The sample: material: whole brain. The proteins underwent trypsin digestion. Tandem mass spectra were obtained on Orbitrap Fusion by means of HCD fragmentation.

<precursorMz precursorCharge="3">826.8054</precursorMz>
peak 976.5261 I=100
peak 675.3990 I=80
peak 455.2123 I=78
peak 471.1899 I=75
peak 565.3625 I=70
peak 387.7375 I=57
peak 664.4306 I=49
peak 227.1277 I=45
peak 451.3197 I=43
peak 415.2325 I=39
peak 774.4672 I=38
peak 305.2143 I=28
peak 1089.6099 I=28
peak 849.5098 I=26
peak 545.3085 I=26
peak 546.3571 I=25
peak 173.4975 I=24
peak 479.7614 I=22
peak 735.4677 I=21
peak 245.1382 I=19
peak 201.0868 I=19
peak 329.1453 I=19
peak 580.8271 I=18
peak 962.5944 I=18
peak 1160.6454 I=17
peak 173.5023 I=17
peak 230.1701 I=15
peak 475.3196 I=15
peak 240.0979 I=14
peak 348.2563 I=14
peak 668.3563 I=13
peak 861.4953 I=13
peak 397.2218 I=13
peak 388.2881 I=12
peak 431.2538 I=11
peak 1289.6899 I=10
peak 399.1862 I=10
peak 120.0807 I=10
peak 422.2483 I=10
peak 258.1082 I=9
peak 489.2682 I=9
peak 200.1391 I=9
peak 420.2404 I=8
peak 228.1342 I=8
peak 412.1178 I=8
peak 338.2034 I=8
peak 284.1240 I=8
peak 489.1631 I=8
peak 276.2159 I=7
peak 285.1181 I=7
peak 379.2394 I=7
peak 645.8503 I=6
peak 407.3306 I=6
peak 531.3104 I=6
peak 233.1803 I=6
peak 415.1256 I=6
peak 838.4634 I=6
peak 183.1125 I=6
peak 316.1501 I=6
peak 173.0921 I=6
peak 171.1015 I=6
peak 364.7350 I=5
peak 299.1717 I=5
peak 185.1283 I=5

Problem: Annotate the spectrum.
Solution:
m/z 451.3197: y1
m/z 565.3625: y2
m/z 664.4306: y3
m/z 735.4677: y4
m/z 849.5098: y5
m/z 962.5944: y6
m/z 475.3196: b2
m/z 546.3571: b3
m/z 675.3990: b4
m/z 774.4672: b5
m/z 861.4953: b6
m/z 976.5261: b7
m/z 1089.6099: b8
m/z 1160.6454: b9
m/z 1289.6899: b10
m/z 173.0921: internal AE-CO
m/z 185.1283: internal LA
m/z 200.1391: internal QV-CO
m/z 201.0868: internal AE
m/z 228.1342: internal QV
m/z 240.0979: internal EQ-H2O
m/z 258.1082: internal EQ
m/z 299.1717: internal LNA
m/z 316.1501: internal EVS
m/z 329.1453: internal AEQ
m/z 305.2143: cleaved tag

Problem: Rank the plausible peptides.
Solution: [+304.2071]-GLAEVSDIAEQVLNAVNK[+304.2071] - near certain, 99%